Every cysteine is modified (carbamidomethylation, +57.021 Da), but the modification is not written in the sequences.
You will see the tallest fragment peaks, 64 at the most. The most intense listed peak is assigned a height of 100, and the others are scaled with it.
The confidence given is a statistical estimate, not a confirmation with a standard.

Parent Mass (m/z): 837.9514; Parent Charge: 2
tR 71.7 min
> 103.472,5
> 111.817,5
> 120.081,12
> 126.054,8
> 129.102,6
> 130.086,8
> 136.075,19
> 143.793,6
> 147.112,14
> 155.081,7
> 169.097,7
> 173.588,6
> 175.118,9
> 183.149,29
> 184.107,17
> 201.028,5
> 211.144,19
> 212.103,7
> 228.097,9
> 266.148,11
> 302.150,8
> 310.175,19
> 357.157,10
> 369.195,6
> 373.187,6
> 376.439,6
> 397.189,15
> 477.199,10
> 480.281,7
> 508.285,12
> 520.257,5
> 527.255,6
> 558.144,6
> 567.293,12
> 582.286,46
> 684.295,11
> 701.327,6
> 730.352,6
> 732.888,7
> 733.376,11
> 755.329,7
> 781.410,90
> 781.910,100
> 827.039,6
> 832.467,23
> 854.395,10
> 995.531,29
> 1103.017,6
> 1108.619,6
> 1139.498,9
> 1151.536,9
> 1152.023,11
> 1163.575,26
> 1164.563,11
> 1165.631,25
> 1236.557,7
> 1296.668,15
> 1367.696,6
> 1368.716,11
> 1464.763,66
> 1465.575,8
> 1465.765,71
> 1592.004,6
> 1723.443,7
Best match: IPPAMGIYPLNGIYR
Match confidence: 90%
Modified residues: none | Molecular formula: C79H123N19O19S | Error: -4.8 ppm | Share of listed intensity explained: 60% | Bonds covered: 10 of 14 | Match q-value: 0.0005 | Protein match: Uncharacterized protein LOC116294019 (LOC116294019, A0A6P8HLZ1) | Observed mass: 1673.888 Da | Stretches of unproven order: P9-N11, G12-Y14
What each peak is: y1 (175.118), y4 (508.285), y7 (832.467), y8 (995.531), y9 (1108.619), y10 (1165.631), y11 (1296.668), y12 (1367.696), y13 (1464.763), y13++ (732.888), y14++ (781.410), b2 (211.144), b6 (567.293), a2 (183.149), internal PPA (266.148), internal MGI (302.150), internal PAMG (357.157), internal AMGI (373.187), internal PPAM (397.189), imm. Y (136.075), y14++ 13C (781.910), y13 13C (1465.765)

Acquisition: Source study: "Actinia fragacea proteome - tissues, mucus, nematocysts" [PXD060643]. Species: Actinia fragacea. Conditions of this sample: material: nematocysts; extract: SDT buffer protein extract, trypsin digest. The sample was digested using trypsin. Tandem mass spectra were obtained on Q Exactive HF.